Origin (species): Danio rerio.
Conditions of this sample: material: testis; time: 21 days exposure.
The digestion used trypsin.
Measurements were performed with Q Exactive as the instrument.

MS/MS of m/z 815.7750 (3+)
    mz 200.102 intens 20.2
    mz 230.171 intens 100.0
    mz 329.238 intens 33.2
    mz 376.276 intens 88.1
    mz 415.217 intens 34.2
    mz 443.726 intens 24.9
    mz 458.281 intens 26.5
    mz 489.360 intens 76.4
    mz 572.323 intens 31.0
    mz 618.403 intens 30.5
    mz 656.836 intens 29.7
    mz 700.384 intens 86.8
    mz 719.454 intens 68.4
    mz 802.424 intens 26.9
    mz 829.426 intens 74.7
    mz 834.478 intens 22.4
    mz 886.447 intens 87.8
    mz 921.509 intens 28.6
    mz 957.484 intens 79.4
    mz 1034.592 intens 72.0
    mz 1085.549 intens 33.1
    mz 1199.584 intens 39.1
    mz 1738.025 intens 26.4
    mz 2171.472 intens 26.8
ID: [TMT6plex]-VENQEGAQNLVISDTELK[TMT6plex] [secure, 99%]
PTMs: a TMT 6/10/11-plex tag on the N-terminus and a TMT 6/10/11-plex tag on K18 | Molecular formula: C99[13C]8H179N25[15N]2O37 | Precursor error: -5.4 ppm | Bond coverage: 16 of 17 | Protein's organism: Danio rerio
Fragment assignments:
- 200.102: internal-AQ
- 230.171: cleaved tag
- 329.238: b1
- 376.276: y1
- 415.217: internal-VISD
- 458.281: b2
- 489.360: y2
- 572.323: b3
- 618.403: y3
- 700.384: b4
- 719.454: y4
- 829.426: b5
- 834.478: y5
- 886.447: b6
- 921.509: y6
- 957.484: b7
- 1034.592: y7
- 1085.549: b8
- 1199.584: b9